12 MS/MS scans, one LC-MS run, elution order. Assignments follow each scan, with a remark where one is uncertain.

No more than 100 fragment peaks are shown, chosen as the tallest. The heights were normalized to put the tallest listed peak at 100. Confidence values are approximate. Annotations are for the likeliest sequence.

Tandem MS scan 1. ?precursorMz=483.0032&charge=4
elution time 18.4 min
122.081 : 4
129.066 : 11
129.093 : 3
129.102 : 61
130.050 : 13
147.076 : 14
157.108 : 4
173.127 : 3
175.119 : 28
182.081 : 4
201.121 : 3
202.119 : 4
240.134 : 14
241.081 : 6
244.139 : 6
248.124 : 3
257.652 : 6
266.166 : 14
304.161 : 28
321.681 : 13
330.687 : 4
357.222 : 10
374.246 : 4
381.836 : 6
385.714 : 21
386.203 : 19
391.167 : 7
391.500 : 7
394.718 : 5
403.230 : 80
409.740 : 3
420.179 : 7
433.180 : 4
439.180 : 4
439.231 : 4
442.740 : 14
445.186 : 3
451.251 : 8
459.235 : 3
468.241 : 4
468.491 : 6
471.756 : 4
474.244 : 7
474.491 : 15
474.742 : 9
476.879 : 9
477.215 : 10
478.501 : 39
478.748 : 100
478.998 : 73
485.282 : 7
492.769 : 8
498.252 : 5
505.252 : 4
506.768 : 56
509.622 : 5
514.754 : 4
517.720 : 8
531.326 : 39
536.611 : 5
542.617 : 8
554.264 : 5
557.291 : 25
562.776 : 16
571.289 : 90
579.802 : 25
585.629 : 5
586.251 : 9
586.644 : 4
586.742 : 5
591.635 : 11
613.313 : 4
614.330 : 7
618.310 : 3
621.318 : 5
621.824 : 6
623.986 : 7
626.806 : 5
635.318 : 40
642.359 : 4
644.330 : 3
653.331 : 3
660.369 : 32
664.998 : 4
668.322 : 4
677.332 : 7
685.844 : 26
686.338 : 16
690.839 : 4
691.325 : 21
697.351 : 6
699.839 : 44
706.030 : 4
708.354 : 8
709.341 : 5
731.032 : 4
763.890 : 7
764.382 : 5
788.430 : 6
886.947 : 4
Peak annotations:
175.119,y1 +R
304.161,y2 +E
403.230,y3 +V
202.119,y3++
531.326,y4 +K
266.166,y4++
660.369,y5 +E
330.687,y5++
788.430,y6 +Q
394.718,y6++
459.235,y7++ +E
439.231,y10+++ +RNQ
886.947,y14++
591.635,y14+++
244.139,b2 +RS
357.222,b3 +L
485.282,b4 +Q
614.330,b5 +E
385.714,b6++ +R
442.740,b7++ +N
506.768,b8++ +Q
571.289,b9++ +E
635.318,b10++ +Q
699.839,b11++ +E
763.890,b12++ +K
542.617,b13+++ +V
585.629,b14+++ +E
157.108,y1-H2O
386.203,y3-NH3
257.652,y4-NH3++
642.359,y5-H2O
321.681,y5-H2O++
514.754,y8-NH3++
498.252,b8-NH3++
562.776,b9-NH3++
626.806,b10-NH3++
690.839,b11-H2O++
691.325,b11-NH3++
478.501,parent-H2O++++
478.748,parent-NH3++++
173.127,SL-CO internal
201.121,SL internal
478.998,parent-NH3++++ isotope
Call: RSLQERNQEQEKVER (confidence 90%)
Modified residues: none
Chemical formula: C77H133N29O29

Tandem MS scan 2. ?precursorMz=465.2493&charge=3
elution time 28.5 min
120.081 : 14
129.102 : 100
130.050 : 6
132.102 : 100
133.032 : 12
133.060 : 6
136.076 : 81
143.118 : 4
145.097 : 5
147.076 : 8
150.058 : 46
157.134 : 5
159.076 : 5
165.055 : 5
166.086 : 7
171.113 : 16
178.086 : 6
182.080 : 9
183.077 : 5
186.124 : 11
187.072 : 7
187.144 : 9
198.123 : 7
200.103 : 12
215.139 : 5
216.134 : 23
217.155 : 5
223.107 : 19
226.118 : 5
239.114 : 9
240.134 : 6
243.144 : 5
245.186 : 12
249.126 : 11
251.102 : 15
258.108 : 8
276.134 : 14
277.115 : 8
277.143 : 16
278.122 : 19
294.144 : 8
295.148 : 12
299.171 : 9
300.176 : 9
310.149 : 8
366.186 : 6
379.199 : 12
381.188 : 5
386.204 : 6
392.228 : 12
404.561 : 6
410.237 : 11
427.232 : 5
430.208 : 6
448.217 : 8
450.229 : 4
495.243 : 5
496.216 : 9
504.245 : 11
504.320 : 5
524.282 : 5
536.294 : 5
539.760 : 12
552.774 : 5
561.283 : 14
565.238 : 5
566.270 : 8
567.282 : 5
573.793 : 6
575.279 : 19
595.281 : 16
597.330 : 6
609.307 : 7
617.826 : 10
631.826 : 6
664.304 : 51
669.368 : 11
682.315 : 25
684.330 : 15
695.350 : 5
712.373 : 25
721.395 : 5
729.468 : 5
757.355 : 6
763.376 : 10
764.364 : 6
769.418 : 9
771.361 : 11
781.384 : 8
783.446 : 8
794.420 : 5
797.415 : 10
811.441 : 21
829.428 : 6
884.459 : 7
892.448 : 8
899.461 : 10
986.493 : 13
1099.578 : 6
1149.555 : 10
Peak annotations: no ion series assigned
Call: none found

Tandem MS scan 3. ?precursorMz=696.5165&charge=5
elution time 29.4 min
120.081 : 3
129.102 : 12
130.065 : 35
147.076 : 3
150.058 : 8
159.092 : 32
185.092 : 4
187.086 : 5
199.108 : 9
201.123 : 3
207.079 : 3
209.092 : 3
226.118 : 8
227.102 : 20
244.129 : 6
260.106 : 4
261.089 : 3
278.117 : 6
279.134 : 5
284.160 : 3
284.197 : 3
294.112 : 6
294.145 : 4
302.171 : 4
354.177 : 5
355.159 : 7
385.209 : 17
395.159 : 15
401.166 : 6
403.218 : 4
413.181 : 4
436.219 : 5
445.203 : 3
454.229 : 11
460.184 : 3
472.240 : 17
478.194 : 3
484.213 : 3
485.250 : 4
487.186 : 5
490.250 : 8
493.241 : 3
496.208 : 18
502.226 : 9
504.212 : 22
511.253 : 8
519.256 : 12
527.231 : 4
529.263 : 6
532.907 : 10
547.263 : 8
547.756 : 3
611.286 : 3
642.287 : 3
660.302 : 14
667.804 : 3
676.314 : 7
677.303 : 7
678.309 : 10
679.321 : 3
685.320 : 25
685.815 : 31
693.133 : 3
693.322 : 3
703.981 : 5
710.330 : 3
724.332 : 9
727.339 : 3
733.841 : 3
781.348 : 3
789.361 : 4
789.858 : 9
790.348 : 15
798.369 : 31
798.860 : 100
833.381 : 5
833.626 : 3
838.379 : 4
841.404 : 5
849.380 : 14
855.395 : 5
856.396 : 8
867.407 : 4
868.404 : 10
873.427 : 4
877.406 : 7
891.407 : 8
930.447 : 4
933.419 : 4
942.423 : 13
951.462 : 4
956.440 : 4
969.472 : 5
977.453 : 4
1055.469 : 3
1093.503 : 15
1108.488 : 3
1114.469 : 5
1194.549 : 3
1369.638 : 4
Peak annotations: no ion series assigned
Call: unassigned

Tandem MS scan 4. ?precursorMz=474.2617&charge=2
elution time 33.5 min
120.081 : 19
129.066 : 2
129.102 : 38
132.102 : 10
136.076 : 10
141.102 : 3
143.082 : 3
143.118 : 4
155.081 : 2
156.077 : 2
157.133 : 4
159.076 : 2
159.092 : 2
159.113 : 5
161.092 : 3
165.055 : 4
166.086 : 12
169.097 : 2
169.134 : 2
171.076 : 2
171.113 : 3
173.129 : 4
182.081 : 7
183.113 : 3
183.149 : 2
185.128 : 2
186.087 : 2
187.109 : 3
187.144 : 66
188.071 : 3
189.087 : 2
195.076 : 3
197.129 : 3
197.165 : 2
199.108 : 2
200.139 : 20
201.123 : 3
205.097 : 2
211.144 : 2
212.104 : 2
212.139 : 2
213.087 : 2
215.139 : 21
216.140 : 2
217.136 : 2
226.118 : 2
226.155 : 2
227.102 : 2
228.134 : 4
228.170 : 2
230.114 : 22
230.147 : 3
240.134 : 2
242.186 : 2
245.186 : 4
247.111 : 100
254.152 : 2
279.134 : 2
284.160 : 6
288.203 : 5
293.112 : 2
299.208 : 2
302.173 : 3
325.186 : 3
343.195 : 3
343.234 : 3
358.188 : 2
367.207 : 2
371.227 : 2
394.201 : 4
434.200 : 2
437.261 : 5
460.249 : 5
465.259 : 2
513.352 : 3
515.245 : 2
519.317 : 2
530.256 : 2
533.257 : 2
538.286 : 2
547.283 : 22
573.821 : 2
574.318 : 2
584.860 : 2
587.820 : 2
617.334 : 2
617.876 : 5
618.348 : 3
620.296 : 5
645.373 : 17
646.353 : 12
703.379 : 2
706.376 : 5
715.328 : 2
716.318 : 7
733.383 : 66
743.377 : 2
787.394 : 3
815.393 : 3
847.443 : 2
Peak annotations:
132.102,y1 +L
288.203,y2 +R
460.249,y4 +GD
547.283,y5 +S
646.353,y6 +V
733.383,y7 +S
215.139,b2 +TL
302.173,b3 +S
530.256,y5-NH3
358.188,y7-H2O++
197.129,b2-H2O
284.160,b3-H2O
187.144,a2
465.259,parent-H2O++
Call: TLSVSGDRL (confidence 98%)
Modified residues: none
Chemical formula: C39H70N12O15
Protein match: Mitotic checkpoint protein BUB3 (BUB3, O43684)

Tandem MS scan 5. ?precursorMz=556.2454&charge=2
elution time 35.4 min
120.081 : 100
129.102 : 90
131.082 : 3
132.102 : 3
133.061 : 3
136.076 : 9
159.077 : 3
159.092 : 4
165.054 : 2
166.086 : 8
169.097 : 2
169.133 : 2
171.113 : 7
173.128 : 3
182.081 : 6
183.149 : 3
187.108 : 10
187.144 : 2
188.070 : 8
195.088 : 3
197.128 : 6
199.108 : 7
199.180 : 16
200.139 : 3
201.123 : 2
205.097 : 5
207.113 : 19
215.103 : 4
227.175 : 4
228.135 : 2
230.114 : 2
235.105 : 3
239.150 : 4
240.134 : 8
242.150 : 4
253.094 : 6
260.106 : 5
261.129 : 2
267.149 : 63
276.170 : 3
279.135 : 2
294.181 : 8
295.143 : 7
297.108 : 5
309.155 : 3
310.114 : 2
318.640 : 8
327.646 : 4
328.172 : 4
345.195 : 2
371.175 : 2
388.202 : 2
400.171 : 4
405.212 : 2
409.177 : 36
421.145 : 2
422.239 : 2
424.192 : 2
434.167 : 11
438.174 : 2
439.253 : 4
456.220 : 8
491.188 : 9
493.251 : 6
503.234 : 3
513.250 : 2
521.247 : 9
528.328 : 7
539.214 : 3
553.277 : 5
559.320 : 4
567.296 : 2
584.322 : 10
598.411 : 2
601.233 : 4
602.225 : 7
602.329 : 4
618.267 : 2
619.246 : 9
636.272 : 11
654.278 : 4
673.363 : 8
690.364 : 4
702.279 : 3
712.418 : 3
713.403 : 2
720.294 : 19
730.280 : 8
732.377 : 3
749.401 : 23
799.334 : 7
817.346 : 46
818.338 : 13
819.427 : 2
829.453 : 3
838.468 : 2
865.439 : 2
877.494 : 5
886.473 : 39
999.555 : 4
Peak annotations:
182.081,y1 +Y
297.108,y2 +D
434.167,y3 +H
491.188,y4 +G
619.246,y5 +Q
720.294,y6 +T
817.346,y7 +P
409.177,y7++
295.143,b2 +FF
601.233,y5-H2O
602.225,y5-NH3
702.279,y6-H2O
799.334,y7-H2O
400.171,y7-H2O++
267.149,a2
171.113,PT-CO internal
195.088,GH internal
199.108,PT internal
230.114,TQ internal
253.094,HD internal
310.114,GHD internal
424.192,TQGH internal
438.174,QGHD internal
521.247,PTQGH internal
636.272,PTQGHD internal
120.081,imm F
136.076,imm Y
Call: FFPTQGHDY (confidence 99%)
Modified residues: none
Chemical formula: C53H66N12O15
Protein match: Activating signal cointegrator 1 complex subunit 3 (ASCC3, Q8N3C0)
Looks chimeric with: SFKPVMQKF (2+, m/z 556.30): y1 166.086, b2 235.105, y2 294.181, y3 422.239, y4 553.277, b5 559.320, b6 690.364, y6 749.401, y7 877.494

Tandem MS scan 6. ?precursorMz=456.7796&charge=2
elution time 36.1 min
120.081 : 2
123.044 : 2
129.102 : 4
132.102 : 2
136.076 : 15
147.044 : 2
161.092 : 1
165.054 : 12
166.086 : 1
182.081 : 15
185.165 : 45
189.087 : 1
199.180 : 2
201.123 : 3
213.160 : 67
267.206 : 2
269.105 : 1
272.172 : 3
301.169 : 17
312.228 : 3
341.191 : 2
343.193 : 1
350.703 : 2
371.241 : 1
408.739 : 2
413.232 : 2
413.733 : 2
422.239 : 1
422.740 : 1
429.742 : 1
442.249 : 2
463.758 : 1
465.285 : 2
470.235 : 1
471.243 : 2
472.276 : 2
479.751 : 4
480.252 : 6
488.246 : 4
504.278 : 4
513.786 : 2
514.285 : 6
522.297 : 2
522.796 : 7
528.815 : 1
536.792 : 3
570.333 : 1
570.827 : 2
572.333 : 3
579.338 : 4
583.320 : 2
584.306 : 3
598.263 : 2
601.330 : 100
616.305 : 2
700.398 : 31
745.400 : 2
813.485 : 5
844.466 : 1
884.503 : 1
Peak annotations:
132.102,y1 +L
504.278,y4 +SRE
601.330,y5 +P
301.169,y5++
700.398,y6 +V
350.703,y6++
813.485,y7 +L
213.160,b2 +VL
312.228,b3 +V
583.320,y5-H2O
584.306,y5-NH3
185.165,a2
341.191,PSR internal
470.235,PSRE internal
Call: VLVPSREL (confidence 95%)
Modified residues: none
Chemical formula: C41H73N11O12
Protein match: Probable ATP-dependent RNA helicase DDX28 (DDX28, Q9NUL7)

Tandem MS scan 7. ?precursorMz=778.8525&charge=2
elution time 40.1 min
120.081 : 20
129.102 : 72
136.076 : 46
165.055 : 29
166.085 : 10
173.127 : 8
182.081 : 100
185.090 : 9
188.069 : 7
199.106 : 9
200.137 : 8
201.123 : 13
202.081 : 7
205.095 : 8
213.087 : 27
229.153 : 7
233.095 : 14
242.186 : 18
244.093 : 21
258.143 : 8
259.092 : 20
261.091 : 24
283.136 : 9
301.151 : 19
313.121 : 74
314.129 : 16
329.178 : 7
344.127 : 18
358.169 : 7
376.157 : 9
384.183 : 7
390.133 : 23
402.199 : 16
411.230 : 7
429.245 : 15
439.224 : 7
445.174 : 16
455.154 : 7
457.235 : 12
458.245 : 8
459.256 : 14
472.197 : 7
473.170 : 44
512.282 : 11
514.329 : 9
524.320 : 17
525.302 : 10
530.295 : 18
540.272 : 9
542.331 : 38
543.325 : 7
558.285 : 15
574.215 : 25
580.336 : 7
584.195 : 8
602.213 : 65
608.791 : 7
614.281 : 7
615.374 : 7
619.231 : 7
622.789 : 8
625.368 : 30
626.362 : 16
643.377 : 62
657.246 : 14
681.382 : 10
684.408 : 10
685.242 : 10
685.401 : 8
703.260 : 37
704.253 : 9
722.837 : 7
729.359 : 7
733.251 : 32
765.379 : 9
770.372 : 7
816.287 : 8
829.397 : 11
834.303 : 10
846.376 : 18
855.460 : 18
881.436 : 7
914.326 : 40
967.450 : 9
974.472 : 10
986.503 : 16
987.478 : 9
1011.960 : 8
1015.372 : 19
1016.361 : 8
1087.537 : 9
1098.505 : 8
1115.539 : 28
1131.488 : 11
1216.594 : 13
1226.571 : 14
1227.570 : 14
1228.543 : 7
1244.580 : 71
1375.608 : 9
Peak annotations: no ion series assigned
Call: unassigned

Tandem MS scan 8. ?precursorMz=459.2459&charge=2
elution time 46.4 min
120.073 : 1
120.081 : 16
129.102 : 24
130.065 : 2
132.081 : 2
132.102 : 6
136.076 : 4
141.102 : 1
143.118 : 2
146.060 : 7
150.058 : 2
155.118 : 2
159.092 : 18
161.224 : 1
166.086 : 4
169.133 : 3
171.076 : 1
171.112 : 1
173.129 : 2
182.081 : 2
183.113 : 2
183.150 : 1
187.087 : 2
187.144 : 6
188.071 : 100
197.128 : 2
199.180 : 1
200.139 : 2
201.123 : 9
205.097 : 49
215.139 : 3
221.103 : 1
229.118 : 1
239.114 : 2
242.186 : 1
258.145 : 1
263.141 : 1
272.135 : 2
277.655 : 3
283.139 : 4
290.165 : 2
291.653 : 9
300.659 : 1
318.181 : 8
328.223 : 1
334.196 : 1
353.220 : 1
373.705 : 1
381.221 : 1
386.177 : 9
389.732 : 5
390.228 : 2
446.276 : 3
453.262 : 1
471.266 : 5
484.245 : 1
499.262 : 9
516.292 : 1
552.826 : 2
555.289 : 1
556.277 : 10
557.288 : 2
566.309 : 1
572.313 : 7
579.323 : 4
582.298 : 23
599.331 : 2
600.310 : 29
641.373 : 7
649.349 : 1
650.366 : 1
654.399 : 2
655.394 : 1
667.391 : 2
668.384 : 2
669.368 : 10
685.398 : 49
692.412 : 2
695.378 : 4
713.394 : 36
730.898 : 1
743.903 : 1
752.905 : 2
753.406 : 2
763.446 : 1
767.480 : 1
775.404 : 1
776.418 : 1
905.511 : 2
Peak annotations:
205.097,y1 +W
318.181,y2 +L
272.135,b2 +RD
386.177,b3 +N
499.262,b4 +L
600.310,b5 +T
300.659,b5++
713.394,b6 +L
187.087,y1-H2O
582.298,b5-H2O
291.653,b5-H2O++
695.378,b6-H2O
471.266,a4
572.313,a5
685.398,a6
328.223,LTL internal
159.092,imm W
Call: RDNLTLW (confidence 85%)
Modified residues: none
Chemical formula: C41H64N12O12

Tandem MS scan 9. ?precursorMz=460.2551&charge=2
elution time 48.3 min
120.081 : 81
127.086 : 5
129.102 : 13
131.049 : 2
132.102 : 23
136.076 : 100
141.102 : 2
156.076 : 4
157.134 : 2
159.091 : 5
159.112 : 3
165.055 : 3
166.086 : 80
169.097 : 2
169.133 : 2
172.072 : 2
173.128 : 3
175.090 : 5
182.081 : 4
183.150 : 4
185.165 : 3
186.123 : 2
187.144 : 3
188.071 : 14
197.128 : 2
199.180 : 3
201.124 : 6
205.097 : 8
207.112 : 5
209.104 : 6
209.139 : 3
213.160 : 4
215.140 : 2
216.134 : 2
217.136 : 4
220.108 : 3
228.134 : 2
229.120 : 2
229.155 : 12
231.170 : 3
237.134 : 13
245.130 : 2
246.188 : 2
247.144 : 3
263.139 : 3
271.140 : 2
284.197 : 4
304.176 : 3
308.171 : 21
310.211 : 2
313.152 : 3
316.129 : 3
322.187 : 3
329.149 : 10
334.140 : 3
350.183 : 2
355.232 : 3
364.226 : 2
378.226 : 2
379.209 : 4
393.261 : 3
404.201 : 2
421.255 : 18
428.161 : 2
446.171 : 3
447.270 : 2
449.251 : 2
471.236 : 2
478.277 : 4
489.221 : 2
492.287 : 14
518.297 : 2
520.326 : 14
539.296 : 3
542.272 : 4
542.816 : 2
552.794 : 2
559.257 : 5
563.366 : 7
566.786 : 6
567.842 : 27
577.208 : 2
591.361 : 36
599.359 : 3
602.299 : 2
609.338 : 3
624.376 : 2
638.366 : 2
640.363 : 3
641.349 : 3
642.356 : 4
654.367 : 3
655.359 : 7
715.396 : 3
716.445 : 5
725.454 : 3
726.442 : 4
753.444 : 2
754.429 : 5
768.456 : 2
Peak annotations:
166.086,y1 +F
329.149,y2 +Y
237.134,b2 +VH
308.171,b3 +A
421.255,b4 +L
520.326,b5 +V
591.361,b6 +A
754.429,b7 +Y
209.139,a2
393.261,a4
563.366,a6
185.165,LV-CO internal
209.104,HA internal
213.160,LV internal
284.197,ALV internal
322.187,HAL internal
355.232,ALVA internal
120.081,imm F
136.076,imm Y
Call: VHALVAYF (confidence 90%)
Modified residues: none
Chemical formula: C46H66N10O10
Protein match: Protein arginine N-methyltransferase 1 (PRMT1, Q99873)

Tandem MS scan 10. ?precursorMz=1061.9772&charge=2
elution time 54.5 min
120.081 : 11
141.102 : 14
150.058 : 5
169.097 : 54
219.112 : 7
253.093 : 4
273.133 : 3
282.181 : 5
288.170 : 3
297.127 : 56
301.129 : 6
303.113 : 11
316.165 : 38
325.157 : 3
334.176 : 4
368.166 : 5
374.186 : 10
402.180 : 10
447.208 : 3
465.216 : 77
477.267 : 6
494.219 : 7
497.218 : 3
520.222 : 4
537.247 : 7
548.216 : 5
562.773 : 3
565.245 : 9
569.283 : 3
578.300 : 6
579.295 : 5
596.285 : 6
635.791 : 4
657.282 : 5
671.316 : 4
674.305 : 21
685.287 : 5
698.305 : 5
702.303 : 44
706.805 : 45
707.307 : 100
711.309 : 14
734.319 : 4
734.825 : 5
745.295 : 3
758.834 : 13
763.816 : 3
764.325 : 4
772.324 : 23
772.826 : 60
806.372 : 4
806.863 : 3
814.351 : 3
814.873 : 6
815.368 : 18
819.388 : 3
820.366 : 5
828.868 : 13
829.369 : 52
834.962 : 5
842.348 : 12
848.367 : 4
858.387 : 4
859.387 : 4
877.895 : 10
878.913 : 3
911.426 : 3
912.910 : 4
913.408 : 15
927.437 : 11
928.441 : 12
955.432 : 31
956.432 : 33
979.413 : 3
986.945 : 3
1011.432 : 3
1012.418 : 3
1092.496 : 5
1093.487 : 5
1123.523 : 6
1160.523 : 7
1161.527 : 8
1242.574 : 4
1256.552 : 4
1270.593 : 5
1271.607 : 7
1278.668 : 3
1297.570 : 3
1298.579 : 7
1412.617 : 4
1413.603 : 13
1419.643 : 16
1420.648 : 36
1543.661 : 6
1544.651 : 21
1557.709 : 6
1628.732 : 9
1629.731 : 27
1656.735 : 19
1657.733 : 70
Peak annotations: no ion series assigned
Call: unassigned

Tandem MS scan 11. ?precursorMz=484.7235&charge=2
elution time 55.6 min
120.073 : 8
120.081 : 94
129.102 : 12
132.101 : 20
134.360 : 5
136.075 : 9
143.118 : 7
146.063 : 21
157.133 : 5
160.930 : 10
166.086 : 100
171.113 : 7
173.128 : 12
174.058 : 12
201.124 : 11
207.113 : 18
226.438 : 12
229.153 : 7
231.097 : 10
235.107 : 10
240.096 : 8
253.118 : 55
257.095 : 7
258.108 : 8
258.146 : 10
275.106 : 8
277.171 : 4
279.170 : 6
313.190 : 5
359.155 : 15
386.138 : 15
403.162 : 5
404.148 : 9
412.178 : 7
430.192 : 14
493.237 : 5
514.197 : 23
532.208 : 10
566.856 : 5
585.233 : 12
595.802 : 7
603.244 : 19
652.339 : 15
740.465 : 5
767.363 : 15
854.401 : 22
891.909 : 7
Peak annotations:
166.086,y1 +F
253.118,y2 +S
174.058,b1 +[Acetyl]-M
275.106,b2 +T
404.148,b3 +E
532.208,b4 +Q
603.244,b5 +A
235.107,y2-H2O
257.095,b2-H2O
386.138,b3-H2O
514.197,b4-H2O
585.233,b5-H2O
146.063,a1
173.128,IS-CO internal
201.124,IS internal
231.097,TE internal
240.096,EQ-H2O internal
258.108,EQ internal
359.155,TEQ internal
430.192,TEQA internal
120.081,imm F
Call: [Acetyl]-MTEQAISF (confidence 99%)
Modified residues: acetylation on the N-terminus
Chemical formula: C42H65N9O15S
Protein match: ADP/ATP translocase 3 (SLC25A6, P12236)

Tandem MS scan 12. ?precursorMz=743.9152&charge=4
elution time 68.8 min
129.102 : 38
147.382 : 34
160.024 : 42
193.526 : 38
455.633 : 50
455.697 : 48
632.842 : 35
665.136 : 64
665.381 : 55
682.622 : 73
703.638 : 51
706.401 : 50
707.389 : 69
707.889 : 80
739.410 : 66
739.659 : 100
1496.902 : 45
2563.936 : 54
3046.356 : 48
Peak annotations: no ion series assigned
Call: no peptide assigned

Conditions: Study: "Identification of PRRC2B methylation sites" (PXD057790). The sample originates from Homo sapiens. The study asks whether arginines in the RG-rich regions of the human RNA-binding protein PRRC2B are methylated. HA-tagged PRRC2B was immunoprecipitated from transfected HEK 293T cells, digested with chymotrypsin and analysed by LC-MS/MS to map methylated arginines. Anti-HA immunoprecipitation from HEK 293T cells; S-trap digestion with chymotrypsin, reduction and alkylation, Oasis HLB cleanup; nanoAcquity nanoLC on Q Exactive Plus, DDA Top10; Proteome Discoverer search for arginine methylation. Sample conditions: strain: HEK 293T; extract: chymotrypsin digest. Protease used: chymotrypsin. Precursors were fragmented using HCD.